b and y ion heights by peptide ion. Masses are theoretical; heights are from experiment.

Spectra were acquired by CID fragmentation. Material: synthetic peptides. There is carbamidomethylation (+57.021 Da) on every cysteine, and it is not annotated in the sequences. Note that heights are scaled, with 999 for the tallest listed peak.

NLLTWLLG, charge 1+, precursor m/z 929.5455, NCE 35
341.2183 15 b3
488.2867 29 y4
589.3344 88 y5
628.3453 147 b5
702.4185 44 y6
741.4294 735 b6
854.5134 999 b7

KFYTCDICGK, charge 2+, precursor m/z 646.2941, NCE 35
204.1343 50 y2
276.1707 80 b2
364.1649 190 y3
439.2340 80 b3
477.2490 500 y4
508.7124 20 y8^2
540.2817 60 b4
573.2413 90 b9^2
582.2466 220 y9^2
592.2759 130 y5
700.3123 40 b5
752.3066 240 y6
815.3392 490 b6
853.3542 519 y7
928.4233 170 b7
1016.4176 939 y8
1088.4540 130 b8
1145.4755 110 b9
1163.4860 999 y9

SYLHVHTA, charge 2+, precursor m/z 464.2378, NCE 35
191.1026 200 y2
251.1026 649 b2
282.6481 70 y5^2
328.1616 170 y3
339.1901 639 y6^2
364.1867 190 b3
369.1901 140 b6^2
419.7140 999 b7^2
420.7218 160 y7^2
427.2299 330 y4
501.2456 280 b4
564.2889 649 y5
600.3140 140 b5
677.3729 679 y6
737.3729 350 b6

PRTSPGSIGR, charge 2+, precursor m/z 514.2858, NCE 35
175.1190 150 y1
232.1404 30 y2
254.1611 330 b2
270.1505 10 b5^2
293.6690 40 y6^2
337.1850 20 y7^2
342.1772 40 b7^2
345.2245 60 y3
355.2088 80 b3
398.7192 40 b8^2
427.2299 40 b9^2
432.2565 40 y4
442.2408 170 b4
465.7594 200 y9^2
489.2780 90 y5
539.2936 40 b5
586.3307 400 y6
596.3151 70 b6
673.3628 300 y7
683.3471 170 b7
774.4105 999 y8
796.4312 240 b8
853.4526 370 b9

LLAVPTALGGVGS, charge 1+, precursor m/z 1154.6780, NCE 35
560.3038 20 y7
595.3813 20 b6
666.4185 100 b7
758.4043 849 y9
779.5026 160 b8
836.5240 60 b9
857.4727 160 y10
893.5455 330 b10
928.5098 70 y11
992.6139 999 b11
1049.6354 450 b12

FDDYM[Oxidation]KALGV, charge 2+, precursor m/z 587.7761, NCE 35
175.1077 90 y2
263.1026 90 b2
288.1918 70 y3
359.2289 30 y4
378.1296 110 b3
399.2149 40 y7^2
444.1838 70 b7^2
456.7284 60 y8^2
487.3239 200 y5
500.7259 170 b8^2
514.2419 350 y9^2
529.2366 999 b9^2
541.1929 80 b4
634.3593 150 y6
688.2283 130 b5
797.4226 100 y7
816.3232 50 b6
887.3604 220 b7
912.4495 230 y8
1000.4445 629 b8
1027.4764 50 y9
1057.4659 120 b9

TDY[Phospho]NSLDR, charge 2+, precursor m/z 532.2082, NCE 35
175.1190 120 y1
217.0819 190 b2
245.6346 10 y4^2
290.1459 360 y2
403.2299 260 y3
424.1709 30 y6^2
460.1116 270 b3
481.6844 250 y7^2
490.2620 330 y4
574.1545 140 b4
604.3049 410 y5
661.1865 60 b5
774.2706 40 b6
847.3346 999 y6
889.2975 120 b7
962.3615 120 y7

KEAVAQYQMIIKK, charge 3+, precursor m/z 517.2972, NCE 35
258.1448 20 b2
275.2078 40 y2
316.7118 20 y5^2
329.1819 10 b3
380.7411 20 y6^2
388.2918 70 y3
395.7083 30 b7^2
428.2504 50 b4
459.7376 20 b8^2
462.2728 100 y7^2
499.2875 90 b5
501.3759 110 y4
561.8206 90 y9^2
581.7999 20 b10^2
611.3549 60 y10^2
627.3461 140 b6
632.4164 240 y5
638.3419 20 b11^2
646.8734 470 y11^2
702.3894 170 b12^2
711.3947 999 y12^2
760.4750 120 y6
790.4094 40 b7
918.4680 20 b8
923.5383 70 y7
1049.5084 10 b9
1162.5925 20 b10
1275.6765 20 b11